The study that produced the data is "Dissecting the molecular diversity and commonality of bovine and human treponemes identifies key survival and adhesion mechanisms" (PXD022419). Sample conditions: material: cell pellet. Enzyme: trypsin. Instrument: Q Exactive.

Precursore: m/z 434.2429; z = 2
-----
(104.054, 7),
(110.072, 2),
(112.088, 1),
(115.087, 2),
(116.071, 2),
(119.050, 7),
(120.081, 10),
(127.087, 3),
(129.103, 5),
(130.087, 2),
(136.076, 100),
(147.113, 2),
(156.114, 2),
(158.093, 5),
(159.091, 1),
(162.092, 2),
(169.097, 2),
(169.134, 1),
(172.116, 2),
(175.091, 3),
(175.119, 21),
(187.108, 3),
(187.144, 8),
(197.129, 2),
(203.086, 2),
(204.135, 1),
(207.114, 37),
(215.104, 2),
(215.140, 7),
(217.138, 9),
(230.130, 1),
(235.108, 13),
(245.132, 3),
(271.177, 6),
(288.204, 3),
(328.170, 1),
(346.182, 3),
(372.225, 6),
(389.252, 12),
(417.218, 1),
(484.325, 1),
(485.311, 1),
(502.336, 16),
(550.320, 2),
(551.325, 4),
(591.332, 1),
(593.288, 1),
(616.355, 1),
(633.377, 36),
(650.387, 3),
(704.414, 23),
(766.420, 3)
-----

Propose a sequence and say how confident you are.
YAMITLR
Confidence: 99%

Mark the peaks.
104.054 [imm(M)], 112.088 [imm(R-NH3)], 136.076 [imm(Y)], 158.093 [y1-NH3], 175.091 [int AM-CO], 175.119 [y1], 187.144 [int IT-CO], 197.129 [int IT-H2O], 203.086 [int AM], 207.114 [a2], 215.140 [int IT], 217.138 [int MI-CO], 235.108 [b2], 245.132 [int MI], 271.177 [y2-NH3], 288.204 [y2], 328.170 [int MIT-H2O], 346.182 [int MIT], 372.225 [y3-NH3], 389.252 [y3], 417.218 [int AMIT], 484.325 [y4-H2O], 485.311 [y4-NH3], 502.336 [y4], 616.355 [y5-NH3], 633.377 [y5], 704.414 [y6]

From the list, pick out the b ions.
b2.

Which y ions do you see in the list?
y1, y2, y3, y4, y5 and y6.

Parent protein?
Outer membrane protein assembly factor BamA (yaeT, A0A0B7GPX9, Treponema phagedenis), residues 576 to 582 (shared; other genes: 1).

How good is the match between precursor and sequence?
Taking 434.2415 as the calculated m/z, the error equals +3.3 ppm.